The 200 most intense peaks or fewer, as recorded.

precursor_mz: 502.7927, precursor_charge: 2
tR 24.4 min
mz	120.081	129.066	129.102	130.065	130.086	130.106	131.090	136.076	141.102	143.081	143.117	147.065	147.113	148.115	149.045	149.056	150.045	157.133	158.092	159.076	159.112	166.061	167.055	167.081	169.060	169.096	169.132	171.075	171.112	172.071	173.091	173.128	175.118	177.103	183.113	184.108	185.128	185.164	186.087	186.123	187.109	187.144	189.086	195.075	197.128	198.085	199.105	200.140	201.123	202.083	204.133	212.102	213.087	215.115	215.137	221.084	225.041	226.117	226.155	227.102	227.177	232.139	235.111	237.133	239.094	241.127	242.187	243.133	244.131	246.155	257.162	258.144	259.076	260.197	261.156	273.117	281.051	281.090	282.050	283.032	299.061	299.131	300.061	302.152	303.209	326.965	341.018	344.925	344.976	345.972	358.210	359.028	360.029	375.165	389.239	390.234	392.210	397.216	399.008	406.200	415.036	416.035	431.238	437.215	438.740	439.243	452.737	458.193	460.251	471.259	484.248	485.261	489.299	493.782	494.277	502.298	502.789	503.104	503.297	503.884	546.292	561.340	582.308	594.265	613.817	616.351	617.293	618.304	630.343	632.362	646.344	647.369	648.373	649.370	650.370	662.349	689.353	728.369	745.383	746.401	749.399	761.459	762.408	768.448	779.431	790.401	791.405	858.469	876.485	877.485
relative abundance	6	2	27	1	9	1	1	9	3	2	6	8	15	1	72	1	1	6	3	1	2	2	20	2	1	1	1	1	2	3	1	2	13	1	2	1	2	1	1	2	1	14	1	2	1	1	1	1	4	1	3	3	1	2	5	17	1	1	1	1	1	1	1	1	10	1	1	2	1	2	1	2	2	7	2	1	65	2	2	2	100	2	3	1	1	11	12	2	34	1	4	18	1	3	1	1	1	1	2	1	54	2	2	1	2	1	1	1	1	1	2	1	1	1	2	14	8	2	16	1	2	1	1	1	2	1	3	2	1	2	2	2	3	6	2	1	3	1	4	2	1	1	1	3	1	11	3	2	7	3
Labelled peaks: 129.10: y1-H2O; 130.09: y1-NH3; 130.11: y1-H2O isotope; 131.09: y1-NH3 isotope; 136.08: imm Y; 147.11: y1; 148.12: y1 isotope; 226.16: b2; 242.19: y2-H2O; 243.13: b4-H2O^2+; 260.20: y2; 389.24: y3; 438.74: y7^2+; 439.24: y7^2+ isotope; 493.78: prec-H2O^2+; 494.28: prec-NH3^2+; 502.79: prec^2+; 616.35: b5; 647.37: y5-H2O; 728.37: b6-NH3; 745.38: b6; 762.41: y6-NH3; 779.43: y6; 858.47: b7; 876.49: y7; 877.49: y7 isotope
Proposed sequence: KPNYLEIK, probability 90%
Modified residues: none
Formula: C47H77N11O13
Backbone bonds with an ion: 5 of 7
Order not shown by the fragments: N3-L5

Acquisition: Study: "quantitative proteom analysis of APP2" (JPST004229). The specimen is from Arabidopsis thaliana. The proteins underwent trypsin digestion. Recorded with HCD fragmentation (instrument: Orbitrap Exploris 480).